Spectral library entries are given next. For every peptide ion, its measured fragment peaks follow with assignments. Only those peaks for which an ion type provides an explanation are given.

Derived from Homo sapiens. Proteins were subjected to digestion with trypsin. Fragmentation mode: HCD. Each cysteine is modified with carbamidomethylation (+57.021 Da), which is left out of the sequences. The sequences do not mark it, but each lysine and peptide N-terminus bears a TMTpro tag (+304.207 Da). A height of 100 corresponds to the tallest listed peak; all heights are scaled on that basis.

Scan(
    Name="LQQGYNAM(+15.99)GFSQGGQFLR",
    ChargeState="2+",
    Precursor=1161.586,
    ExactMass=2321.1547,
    msms=[(120.081,8,"F immonium"),(136.076,5,"Y immonium"),(175.119,18,"y1"),(305.214,15,"cleaved tag"),(390.303,9,"a1"),(418.297,23,"b1"),(546.356,19,"b2"),(674.415,10,"b3"),(677.371,9,"y6"),(731.437,6,"b4"),(1008.543,10,"b6"),(1079.580,7,"b7"),(1096.550,12,"y10"),(1129.583,100,"parent-64^2"),(1153.075,11,"parent-17^2"),(1179.592,6,"y11-64"),(1364.671,7,"y13-64"),(1584.755,10,"y15-64"),(1712.813,6,"y16-64"),(1840.869,11,"y17-64")]
)
Confidence: 99%